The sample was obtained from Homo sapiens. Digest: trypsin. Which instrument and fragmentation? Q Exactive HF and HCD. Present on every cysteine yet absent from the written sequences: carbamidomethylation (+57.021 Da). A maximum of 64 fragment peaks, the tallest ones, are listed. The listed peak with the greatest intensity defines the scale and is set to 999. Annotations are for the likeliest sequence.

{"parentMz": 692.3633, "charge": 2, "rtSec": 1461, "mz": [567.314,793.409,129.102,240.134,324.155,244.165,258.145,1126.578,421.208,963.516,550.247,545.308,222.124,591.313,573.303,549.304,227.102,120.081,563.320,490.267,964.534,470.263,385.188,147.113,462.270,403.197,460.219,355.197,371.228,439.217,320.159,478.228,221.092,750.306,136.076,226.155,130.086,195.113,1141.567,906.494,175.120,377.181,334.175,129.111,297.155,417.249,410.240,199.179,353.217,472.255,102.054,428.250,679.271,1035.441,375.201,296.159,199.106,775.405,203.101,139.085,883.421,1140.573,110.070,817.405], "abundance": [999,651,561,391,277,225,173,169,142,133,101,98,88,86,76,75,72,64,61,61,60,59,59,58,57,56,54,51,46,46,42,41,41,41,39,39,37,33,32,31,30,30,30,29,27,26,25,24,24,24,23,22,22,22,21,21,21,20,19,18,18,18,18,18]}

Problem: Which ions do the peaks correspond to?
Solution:
mz,ion
567.31,y5
793.41,y7
129.10,y1-H2O
240.13,b2-H2O
324.16,int PEP
244.17,y2
258.15,b2
1126.58,y10
421.21,b3
963.52,y9
550.25,int PEPPE
591.31,b5
573.30,b5-H2O
549.30,y5-H2O
227.10,int PE
563.32,a5
470.26,y4
147.11,y1
462.27,int KYGI
403.20,b3-H2O
460.22,b4-H2O
355.20,y3-H2O
478.23,b4
221.09,int YG
136.08,imm. Y
226.16,y2-H2O
130.09,y1-NH3
195.11,int PP
906.49,y8
334.18,int YGI
102.05,a1
199.11,int PE-CO
775.41,y7-H2O
817.41,b7

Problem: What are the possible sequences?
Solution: EKYGIPEPPEPK (confident, 99%)

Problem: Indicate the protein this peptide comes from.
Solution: RNA-binding protein 5 (RBM5, P52756), residues 710 to 721; the same sequence is also encoded elsewhere (other genes: 1).